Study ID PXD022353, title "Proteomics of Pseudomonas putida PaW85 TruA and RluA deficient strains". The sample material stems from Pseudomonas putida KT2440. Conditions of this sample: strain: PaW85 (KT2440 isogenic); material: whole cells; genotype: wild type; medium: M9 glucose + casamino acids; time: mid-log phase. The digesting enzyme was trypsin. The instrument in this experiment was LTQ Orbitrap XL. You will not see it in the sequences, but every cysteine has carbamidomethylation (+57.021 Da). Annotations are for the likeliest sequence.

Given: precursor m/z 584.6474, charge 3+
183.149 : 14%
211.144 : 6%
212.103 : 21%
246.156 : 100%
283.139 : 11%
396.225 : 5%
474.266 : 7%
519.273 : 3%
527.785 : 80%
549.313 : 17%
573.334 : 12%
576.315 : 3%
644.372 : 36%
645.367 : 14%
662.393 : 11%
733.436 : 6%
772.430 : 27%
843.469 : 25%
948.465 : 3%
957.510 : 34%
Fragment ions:
b6: 549.313
y6: 645.367
b7: 662.393
b8: 733.436
y16++: 772.430
y9: 948.465
Potential peptides:
1. AHIGAVLAASDTLDQAAK (90%)
Mods: none
Molecular formula: C75H126N22O26
Precursor mass error: -0.6 ppm
Protein: Alginate biosynthesis transcriptional regulatory protein AlgB (algB, Q88RJ6)
Protein positions: 413-430
Species: Pseudomonas putida
Neutral mass: 1750.920 Da
Another precursor seems to contribute: LPNAQAVLDAR (2+, m/z 584.33): b2 211.144, y2 246.156, b4 396.225, y4 474.266, y5 573.334, y6 644.372, y8 843.469, y9 957.510